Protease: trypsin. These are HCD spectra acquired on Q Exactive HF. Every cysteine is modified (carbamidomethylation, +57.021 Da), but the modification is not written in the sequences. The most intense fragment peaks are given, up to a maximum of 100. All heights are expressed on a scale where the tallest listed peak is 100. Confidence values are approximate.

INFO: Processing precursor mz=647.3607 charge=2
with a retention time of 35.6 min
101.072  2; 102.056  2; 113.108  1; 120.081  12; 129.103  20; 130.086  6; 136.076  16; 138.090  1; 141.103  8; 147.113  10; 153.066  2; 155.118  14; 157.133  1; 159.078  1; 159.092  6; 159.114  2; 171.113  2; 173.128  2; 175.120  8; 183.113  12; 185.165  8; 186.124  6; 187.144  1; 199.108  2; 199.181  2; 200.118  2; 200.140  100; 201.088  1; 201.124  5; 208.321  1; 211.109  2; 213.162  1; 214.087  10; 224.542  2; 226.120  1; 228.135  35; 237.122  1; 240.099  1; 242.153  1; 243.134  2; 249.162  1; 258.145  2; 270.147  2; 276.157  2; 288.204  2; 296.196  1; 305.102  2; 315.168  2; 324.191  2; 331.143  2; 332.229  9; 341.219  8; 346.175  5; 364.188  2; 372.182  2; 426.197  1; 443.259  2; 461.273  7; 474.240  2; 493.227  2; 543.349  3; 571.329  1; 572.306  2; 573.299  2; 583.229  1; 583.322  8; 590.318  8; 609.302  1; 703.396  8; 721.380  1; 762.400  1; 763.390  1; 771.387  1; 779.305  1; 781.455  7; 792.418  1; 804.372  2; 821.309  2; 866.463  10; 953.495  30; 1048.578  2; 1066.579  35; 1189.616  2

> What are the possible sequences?
NILSYIEEGKK
ID confidence: 99%

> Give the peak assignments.
imm. E = 102.056, y1-H2O = 129.103, y1-NH3 = 130.086, imm. Y = 136.076, y1 = 147.113, internal-LS-CO = 173.128, internal-LS-H2O = 183.113, internal-GK = 186.124, a2 = 200.140, internal-LS = 201.124, b2-NH3 = 211.109, b2 = 228.135, internal-IE = 243.134, internal-EGK = 315.168, b3-NH3 = 324.191, y3 = 332.229, b3 = 341.219, internal-LSY-H2O = 346.175, internal-LSY = 364.188, y4-H2O = 443.259, y4 = 461.273, internal-SYIE = 493.227, y5-H2O = 572.306, b5-H2O = 573.299, y5 = 590.318, y6 = 703.396, y7 = 866.463, y8 = 953.495, y9-H2O = 1048.578, y9 = 1066.579

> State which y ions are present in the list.
y1, y3, y4, y5, y6, y7, y8 and y9.